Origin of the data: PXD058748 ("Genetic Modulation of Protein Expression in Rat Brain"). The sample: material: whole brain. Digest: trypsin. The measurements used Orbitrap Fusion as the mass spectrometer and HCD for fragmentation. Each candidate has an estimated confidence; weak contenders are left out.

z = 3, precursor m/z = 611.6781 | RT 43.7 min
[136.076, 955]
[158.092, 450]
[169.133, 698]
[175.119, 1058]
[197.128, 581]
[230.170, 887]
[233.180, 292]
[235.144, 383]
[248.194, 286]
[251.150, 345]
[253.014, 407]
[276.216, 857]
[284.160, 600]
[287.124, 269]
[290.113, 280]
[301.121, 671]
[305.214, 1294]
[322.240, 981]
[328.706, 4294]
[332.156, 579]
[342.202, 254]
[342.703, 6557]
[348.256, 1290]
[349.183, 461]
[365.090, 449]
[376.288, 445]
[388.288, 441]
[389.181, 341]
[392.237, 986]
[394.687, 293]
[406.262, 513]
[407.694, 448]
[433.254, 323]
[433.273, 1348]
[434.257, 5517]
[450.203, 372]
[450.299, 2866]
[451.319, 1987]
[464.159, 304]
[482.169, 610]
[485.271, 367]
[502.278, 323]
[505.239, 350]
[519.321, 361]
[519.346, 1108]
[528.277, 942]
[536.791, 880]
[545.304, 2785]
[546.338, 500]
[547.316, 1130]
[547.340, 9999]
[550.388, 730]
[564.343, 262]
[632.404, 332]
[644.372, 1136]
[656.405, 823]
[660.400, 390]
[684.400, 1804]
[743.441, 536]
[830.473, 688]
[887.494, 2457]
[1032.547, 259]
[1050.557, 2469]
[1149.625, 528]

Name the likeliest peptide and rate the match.
[TMTpro]-ELHVYGSVVPVSSR
Estimated confidence: 99%

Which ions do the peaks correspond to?
136.076,imm. Y
158.092,y1-NH3
169.133,internal-VP-CO
175.119,y1
197.128,internal-VP
251.150,internal-LH
284.160,internal-PVS
305.214,whole tag
332.156,y3-NH3
342.703,b3 2+
349.183,y3
392.237,b4 2+
406.262,a1
434.257,b1
502.278,b6 2+
519.346,a2
528.277,y5-NH3
536.791,b7-H2O 2+
545.304,y5
547.340,b2
644.372,y6
656.405,a3
684.400,b3
743.441,y7
830.473,y8
887.494,y9
1032.547,y10-H2O
1050.557,y10
1149.625,y11

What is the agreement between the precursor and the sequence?
Calculated m/z 611.6778 implies an error of +0.4 ppm.

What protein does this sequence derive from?
Elongator complex protein 3 (Elp3, D4ACM1), residues 481 to 494 (shared; other genes: 1).